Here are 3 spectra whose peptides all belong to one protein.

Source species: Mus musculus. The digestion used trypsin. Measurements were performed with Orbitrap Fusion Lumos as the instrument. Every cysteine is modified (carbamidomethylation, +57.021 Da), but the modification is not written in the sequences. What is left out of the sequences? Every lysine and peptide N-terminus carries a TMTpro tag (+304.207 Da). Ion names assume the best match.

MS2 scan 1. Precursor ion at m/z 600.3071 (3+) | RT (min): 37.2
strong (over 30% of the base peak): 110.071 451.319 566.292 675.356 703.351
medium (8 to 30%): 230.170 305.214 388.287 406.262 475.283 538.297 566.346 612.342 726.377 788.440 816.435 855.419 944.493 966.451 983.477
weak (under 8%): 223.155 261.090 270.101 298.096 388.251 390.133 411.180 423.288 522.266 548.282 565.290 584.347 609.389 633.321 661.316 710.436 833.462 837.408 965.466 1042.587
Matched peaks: 110.071 = imm. H | 270.101 = CH-CO internal | 298.096 = CH internal | 305.214 = intact tag | 406.262 = b1 | 411.180 = CHI internal | 451.319 = y1 | 538.297 = a2 | 548.282 = b2-H2O | 566.292 = b2 | 566.346 = y2 | 675.356 = a3 | 703.351 = b3 | 726.377 = y3 | 788.440 = a4 | 816.435 = b4 | 837.408 = y4-H2O | 855.419 = y4 | 944.493 = b5 | 965.466 = y5-H2O | 966.451 = y5-NH3 | 983.477 = y5
Likeliest peptide: TCHIQECDK (99%)

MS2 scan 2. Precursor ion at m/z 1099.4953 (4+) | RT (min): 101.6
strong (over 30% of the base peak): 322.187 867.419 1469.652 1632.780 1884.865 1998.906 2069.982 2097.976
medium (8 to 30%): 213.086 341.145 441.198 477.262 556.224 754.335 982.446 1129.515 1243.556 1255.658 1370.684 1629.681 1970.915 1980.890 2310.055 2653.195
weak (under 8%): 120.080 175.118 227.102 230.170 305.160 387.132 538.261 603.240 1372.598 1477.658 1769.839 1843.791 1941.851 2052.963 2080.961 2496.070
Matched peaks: 120.080 = imm. F | 175.118 = y1 | 213.086 = PD internal | 227.102 = PE internal | 305.160 = y2-NH3 | 322.187 = y2 | 341.145 = PEN internal | 387.132 = CPE internal | 441.198 = PDID internal | 477.262 = b2 | 538.261 = y4 | 556.224 = PDIDD internal | 603.240 = PENFD internal | 754.335 = y6 | 867.419 = y7 | 982.446 = y8 | 1129.515 = y9 | 1243.556 = y10 | 1255.658 = b6 | 1370.684 = b7 | 1372.598 = y11 | 1469.652 = y12 | 1629.681 = y13 | 1632.780 = b9 | 1769.839 = b10 | 1884.865 = b11 | 1970.915 = a12 | 1980.890 = b12-H2O | 1998.906 = b12 | 2069.982 = a13 | 2080.961 = b13-NH3 | 2097.976 = b13 | 2310.055 = b15 | 2653.195 = b18
Likeliest peptide: GDACKDDFDHDNVPDIDDICPENFDISETDFR (99%)

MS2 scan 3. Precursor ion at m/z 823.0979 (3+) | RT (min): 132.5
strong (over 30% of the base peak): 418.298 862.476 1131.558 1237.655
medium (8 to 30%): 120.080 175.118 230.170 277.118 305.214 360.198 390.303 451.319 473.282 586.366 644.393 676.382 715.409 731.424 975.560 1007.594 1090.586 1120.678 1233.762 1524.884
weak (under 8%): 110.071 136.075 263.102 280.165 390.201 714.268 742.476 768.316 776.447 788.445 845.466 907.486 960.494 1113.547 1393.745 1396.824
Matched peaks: 120.080 = imm. F | 175.118 = y1 | 263.102 = FD internal | 277.118 = FE internal | 305.214 = intact tag | 360.198 = y4 | 390.201 = IFE internal | 390.303 = a1 | 418.298 = b1 | 473.282 = y5 | 586.366 = y6 | 644.393 = b3 | 715.409 = y7 | 731.424 = b4 | 788.445 = b5 | 845.466 = b6 | 862.476 = y8 | 960.494 = b7 | 975.560 = y9 | 1090.586 = y10 | 1113.547 = b9-H2O | 1131.558 = b9 | 1237.655 = y11 | 1393.745 = y13
Likeliest peptide: IPESGGDNGVFDIFELIGGAR (99%)

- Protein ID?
  Thrombospondin-1 (Thbs1, P35441).

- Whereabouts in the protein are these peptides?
  IPESGGDNGVFDIFELIGGAR (21-41), TCHIQECDK (422-430), GDACKDDFDHDNVPDIDDICPENFDISETDFR (927-958).

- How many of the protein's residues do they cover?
  Of the 1170 residues in the protein, the peptides cover 62, or 5%.